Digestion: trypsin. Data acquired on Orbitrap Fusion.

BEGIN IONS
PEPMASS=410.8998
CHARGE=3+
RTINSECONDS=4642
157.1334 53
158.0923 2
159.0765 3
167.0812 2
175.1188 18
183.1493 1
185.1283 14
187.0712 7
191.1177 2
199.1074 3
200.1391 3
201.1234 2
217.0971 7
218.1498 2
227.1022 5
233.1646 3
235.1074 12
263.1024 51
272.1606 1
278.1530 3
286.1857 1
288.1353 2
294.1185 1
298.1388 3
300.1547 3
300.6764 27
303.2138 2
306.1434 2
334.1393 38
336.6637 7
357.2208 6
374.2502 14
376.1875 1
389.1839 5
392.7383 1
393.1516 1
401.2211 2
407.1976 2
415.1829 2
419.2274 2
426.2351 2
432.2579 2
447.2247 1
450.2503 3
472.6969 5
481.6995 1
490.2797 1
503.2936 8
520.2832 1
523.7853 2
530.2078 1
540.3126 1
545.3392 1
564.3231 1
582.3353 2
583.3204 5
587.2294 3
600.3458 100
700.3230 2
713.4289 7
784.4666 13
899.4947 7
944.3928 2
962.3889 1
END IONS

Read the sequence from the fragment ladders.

Given a precursor m/z of 410.8998 and a charge of 3+, the neutral mass equals 1229.678 Da.

y ions, from the C-terminus, starting at water plus a proton (19.018):
y1 175.1188: +156.1010 = R
y2 303.2138: +128.0950 = K
y3 374.2502: +71.0364 = A
y4 503.2936: +129.0434 = E
y5 600.3458: +97.0522 = P
y6 713.4289: +113.0831 = L/I
y7 784.4666: +71.0377 = A
y8 899.4947: +115.0281 = D
The last y ion falls 331.19 short of MH+, which corresponds to a stretch of undetermined residues

Take a proton (1.007) as the start and read the b series from the N-terminus:
b2 185.1283: +184.1210 = tentatively A + L/I, order unknown
b4 447.2247: +262.0964 = tentatively D + F, or M + M, order unknown

Given the precursor mass, the b ion at 185.1283 and the y ion at 899.4947 break bonds that are 147.07 apart: F

From these steps alone: <gap 184.1210>FDALPEAKR. Any L could be I.

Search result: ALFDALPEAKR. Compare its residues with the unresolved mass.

- AL: calculated 184.121, observed 184.1210
Total: 1229.677 Da calculated, 1229.678 Da from the precursor.

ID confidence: 0.99
What each peak is: 600.3458 y5 | 157.1334 a2 | 263.1024 internal-FD | 334.1393 internal-FDA | 300.6764 y5^2 | 175.1188 y1 | 374.2502 y3 | 185.1283 b2 | 784.4666 y7 | 235.1074 internal-FD-CO | 503.2936 y4 | 187.0712 internal-DA | 899.4947 y8 | 713.4289 y6 | 357.2208 y6^2 | 583.3204 y5-NH3 | 227.1022 internal-PE | 159.0765 internal-DA-CO | 298.1388 internal-PEA | 200.1391 internal-AK | 199.1074 internal-PE-CO | 300.1547 internal-DAL | 450.2503 y8^2 | 158.0923 y1-NH3 | 419.2274 a4 | 426.2351 internal-PEAK | 582.3353 y5-H2O | 303.2138 y2 | 523.7853 y9^2 | 376.1875 internal-LFD | 447.2247 b4 | 392.7383 y7^2 | 286.1857 y2-NH3